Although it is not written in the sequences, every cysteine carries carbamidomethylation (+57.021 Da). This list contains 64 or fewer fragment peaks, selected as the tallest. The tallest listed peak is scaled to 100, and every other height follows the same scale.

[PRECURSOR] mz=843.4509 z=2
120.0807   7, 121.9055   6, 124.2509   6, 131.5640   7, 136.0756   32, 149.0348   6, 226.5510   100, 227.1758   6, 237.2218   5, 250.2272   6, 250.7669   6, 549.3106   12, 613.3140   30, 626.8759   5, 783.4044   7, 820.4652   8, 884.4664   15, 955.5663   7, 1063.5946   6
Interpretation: LLGEFELTGIPPM[Oxidation]PR, 0.90
Theoretical neutral mass: 1684.8858 Da
Precursor mass error: +0.8 ppm
Explained intensity: 31%
Bonds covered: 4 of 14
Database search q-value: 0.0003
Observed mass: 1684.887 Da
Order not shown by the fragments: G3-L7, G9-I10, P11-R15
Annotation: 120.08 -> imm. F; 227.18 -> b2; 549.31 -> y5-CH4SO; 613.31 -> y5; 783.40 -> y7; 820.47 -> y8-CH4SO; 884.47 -> y8

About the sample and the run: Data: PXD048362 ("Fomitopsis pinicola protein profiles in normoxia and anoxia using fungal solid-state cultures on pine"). Sample from Fomitopsis pinicola. The enzyme used for digestion was trypsin. The experiment used Orbitrap Exploris 480 as its mass spectrometer.